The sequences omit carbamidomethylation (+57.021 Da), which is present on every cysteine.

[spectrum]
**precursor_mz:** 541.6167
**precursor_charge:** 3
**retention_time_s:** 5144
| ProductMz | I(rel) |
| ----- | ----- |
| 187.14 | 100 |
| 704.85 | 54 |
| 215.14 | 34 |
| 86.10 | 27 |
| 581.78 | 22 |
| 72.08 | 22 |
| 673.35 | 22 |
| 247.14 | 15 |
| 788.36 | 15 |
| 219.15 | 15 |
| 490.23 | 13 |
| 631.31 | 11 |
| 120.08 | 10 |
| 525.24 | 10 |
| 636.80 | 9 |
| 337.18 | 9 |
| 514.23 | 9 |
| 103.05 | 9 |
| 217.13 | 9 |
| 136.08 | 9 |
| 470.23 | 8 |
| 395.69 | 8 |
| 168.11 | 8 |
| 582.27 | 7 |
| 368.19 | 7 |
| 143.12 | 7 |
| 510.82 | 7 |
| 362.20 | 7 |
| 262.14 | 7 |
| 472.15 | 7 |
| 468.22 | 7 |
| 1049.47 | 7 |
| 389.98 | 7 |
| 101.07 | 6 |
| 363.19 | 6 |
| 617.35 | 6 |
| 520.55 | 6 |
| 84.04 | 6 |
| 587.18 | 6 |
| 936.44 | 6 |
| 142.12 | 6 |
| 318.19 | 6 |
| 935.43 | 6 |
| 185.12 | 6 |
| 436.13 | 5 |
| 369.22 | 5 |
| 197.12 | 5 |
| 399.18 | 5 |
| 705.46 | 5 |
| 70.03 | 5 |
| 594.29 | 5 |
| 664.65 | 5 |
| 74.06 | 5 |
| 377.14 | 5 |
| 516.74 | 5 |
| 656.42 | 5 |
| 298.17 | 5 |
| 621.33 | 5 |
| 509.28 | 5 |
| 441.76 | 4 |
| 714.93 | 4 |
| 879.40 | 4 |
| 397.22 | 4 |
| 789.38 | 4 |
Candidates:
1. TLFVINFDPYHTR (very high, 99%)
Modified residues: none
Elemental formula: C77H111N19O20
Calculated mass: 1621.8253 Da
Mass error: +1.8 ppm
Explained intensity: 61%
Bond coverage: 7 of 12
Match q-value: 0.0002
Protein: Arginine/serine-rich-splicing factor RSP40 (L484_015733, W9S7E2)
Order not fixed by the main ion series: T1-L2, P9-R13
Labelled peaks: imm V (72.08), a1 (74.06), imm L/I (86.10), imm F (120.08), imm Y (136.08), a2 (187.14), b2-H2O (197.12), b2 (215.14), int(FV-CO) (219.15), int(FV) (247.14), y5^2+ (337.18), b3 (362.20), y7^2+ (468.22), y8-NH3^2+ (516.74), y8^2+ (525.24), y9^2+ (581.78), y10^2+ (631.31), y5 (673.35), y11^2+ (704.85), y6 (788.36), y7 (935.43), y8 (1049.47)

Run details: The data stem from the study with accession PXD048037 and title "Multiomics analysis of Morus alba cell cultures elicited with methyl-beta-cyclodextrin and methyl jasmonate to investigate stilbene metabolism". The specimen is from Morus alba. Conditions of this sample: material: suspension culture cells; extract: total protein, phenol extraction, tryptic digest. Enzyme used for proteolysis: trypsin. MS2 spectra: CID, acquired on 6550 iFunnel Q-TOF LC/MS.